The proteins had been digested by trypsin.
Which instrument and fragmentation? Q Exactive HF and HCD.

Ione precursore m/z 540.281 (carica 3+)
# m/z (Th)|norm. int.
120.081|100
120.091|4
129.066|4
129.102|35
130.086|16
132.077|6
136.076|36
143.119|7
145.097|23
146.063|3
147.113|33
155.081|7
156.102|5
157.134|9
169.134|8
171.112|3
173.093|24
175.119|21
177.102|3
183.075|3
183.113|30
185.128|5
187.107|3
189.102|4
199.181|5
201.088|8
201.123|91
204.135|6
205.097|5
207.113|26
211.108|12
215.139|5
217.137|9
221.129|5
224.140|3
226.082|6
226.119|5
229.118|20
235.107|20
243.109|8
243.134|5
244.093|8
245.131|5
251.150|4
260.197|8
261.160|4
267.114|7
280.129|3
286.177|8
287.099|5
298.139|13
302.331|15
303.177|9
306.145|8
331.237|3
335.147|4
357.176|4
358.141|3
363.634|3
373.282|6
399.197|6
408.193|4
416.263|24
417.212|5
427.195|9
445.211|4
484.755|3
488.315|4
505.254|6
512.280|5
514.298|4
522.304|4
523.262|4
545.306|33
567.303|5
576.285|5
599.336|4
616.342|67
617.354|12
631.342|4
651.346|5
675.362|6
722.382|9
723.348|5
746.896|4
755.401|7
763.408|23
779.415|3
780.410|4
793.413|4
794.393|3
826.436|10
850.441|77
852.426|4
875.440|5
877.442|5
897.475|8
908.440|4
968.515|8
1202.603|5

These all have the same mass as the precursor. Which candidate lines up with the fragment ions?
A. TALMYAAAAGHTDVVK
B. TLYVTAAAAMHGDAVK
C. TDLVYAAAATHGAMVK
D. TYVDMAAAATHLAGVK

A, i.e. TALMYAAAAGHTDVVK. Matched ions (b and y): 10 for A, 2 for B, 1 for C and 1 for D.

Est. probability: 0.99
Interpreted peaks: 129.102 y1-18, 130.086 y1-17, 136.076 immonium Y, 145.097 a2, 147.113 y1, 155.081 b2-18, 173.093 b2, 286.177 b3, 417.212 b4, 484.755 y10(2+), 755.401 y7, 826.436 y8, 897.475 y9, 968.515 y10, 1202.603 y12